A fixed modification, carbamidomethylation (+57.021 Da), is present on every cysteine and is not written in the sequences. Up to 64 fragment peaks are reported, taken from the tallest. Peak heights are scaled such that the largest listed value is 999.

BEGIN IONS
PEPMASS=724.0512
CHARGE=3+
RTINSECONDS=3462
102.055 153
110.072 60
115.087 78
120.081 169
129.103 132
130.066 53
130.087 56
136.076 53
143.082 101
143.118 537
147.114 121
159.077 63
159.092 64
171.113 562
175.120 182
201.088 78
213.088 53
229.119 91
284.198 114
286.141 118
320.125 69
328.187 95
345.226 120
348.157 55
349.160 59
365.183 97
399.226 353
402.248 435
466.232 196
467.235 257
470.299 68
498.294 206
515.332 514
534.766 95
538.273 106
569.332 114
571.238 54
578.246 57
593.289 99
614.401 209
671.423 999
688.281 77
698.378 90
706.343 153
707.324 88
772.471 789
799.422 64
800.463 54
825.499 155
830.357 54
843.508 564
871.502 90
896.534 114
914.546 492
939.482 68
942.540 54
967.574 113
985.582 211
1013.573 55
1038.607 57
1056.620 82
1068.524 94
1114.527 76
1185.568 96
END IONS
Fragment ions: y1 +R at 175.120, y3 +GI at 345.226, y4 +G at 402.248, y5 +I at 515.332, y6 +V at 614.401, y7 +G at 671.423, y8 +T at 772.471, y9 +A at 843.508, y10 +A at 914.546, y11 +A at 985.582, y12 +A at 1056.620, b2 +AV at 171.113, b3 +L at 284.198, b4 +D at 399.226, b5 +V at 498.294, b6 +A at 569.332, b7 +E at 698.378, b8 +T at 799.422, b11 +GT(fo)E at 1114.527, b12 +A at 1185.568, y9-H2O at 825.499, y10-H2O at 896.534, y11-H2O at 967.574, y12-H2O at 1038.607, a2 at 143.118, a5 at 470.299, int AA-CO at 115.087, int AA at 143.082, int TG at 159.077, int AE at 201.088, int LD at 229.119, int DVA at 286.141, int VLD at 328.187, immonium E at 102.055
Suggested sequence: AVLDVAETGT(fo)EAAAATGVIGGIR (medium); else AVLDVAET(fo)GTEAAAATGVIGGIR (very low)
These differ only in where the modification sits.
Observed mass: 2169.132 Da

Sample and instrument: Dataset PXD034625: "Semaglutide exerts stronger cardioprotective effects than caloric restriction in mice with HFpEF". Organism of origin: Mus musculus. Sample details: material: blood plasma. Enzymatic digestion was performed using trypsin. Precursors were fragmented using HCD.